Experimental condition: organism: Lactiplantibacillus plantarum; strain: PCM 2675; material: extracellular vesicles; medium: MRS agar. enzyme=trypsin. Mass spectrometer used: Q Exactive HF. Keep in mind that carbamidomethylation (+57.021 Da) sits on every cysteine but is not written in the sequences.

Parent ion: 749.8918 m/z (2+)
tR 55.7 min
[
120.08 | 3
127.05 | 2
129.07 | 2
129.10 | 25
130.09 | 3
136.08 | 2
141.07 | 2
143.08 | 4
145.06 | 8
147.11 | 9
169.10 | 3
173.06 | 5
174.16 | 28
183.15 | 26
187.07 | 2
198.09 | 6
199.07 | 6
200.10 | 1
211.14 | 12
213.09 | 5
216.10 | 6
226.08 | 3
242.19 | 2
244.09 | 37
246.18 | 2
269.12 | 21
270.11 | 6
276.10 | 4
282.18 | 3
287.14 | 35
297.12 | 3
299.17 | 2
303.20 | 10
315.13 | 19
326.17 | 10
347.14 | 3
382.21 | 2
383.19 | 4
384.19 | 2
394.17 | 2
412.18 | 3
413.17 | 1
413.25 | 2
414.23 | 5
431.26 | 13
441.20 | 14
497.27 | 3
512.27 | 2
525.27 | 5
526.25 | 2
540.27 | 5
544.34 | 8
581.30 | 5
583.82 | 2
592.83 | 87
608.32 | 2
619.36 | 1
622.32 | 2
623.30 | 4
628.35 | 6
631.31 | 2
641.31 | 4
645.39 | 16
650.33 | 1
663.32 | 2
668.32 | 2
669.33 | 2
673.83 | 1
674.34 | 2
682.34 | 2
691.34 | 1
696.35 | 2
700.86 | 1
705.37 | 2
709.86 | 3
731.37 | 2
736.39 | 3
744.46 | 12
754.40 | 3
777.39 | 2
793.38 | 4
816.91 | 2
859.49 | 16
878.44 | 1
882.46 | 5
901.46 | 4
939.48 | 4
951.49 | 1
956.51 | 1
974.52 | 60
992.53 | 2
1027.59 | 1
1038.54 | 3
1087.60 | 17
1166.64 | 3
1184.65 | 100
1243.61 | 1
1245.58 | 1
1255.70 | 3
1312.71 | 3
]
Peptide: AN(deam)GAPIDDVTIQGVK
Chance of being right: 99%
Modifications: deamidation on N2
Molecular formula: C64H107N17O24
Monoisotopic mass: 1497.7675 Da
Bonds covered: 13 of 14
Order not fixed by the main ion series: A1-N2
Identified fragments:
* 129.07 = GA internal
* 129.10 = y1-18
* 130.09 = y1-17
* 145.06 = N(deam)G-28 internal
* 147.11 = y1
* 169.10 = AP internal
* 173.06 = N(deam)G internal
* 183.15 = PI-28 internal
* 187.07 = b2
* 211.14 = PI internal
* 216.10 = a3
* 226.08 = b3-18
* 244.09 = b3
* 246.18 = y2
* 282.18 = API internal
* 287.14 = a4
* 297.12 = b4-18
* 299.17 = IQG internal
* 303.20 = y3
* 315.13 = b4
* 326.17 = PID internal
* 384.19 = a5
* 394.17 = b5-18
* 412.18 = b5
* 413.25 = y4-18
* 414.23 = y4-17
* 431.26 = y4
* 441.20 = PIDD internal
* 497.27 = a6
* 525.27 = b6
* 540.27 = PIDDV internal
* 544.34 = y5
* 583.82 = y11-18^2
* 592.83 = y11^2
* 628.35 = y12^2
* 641.31 = PIDDVT internal
* 645.39 = y6
* 705.37 = y14-18^2
* 744.46 = y7
* 859.49 = y8
* 956.51 = y9-18
* 974.52 = y9
* 1087.60 = y10
* 1166.64 = y11-18
* 1184.65 = y11
* 1255.70 = y12
* 1312.71 = y13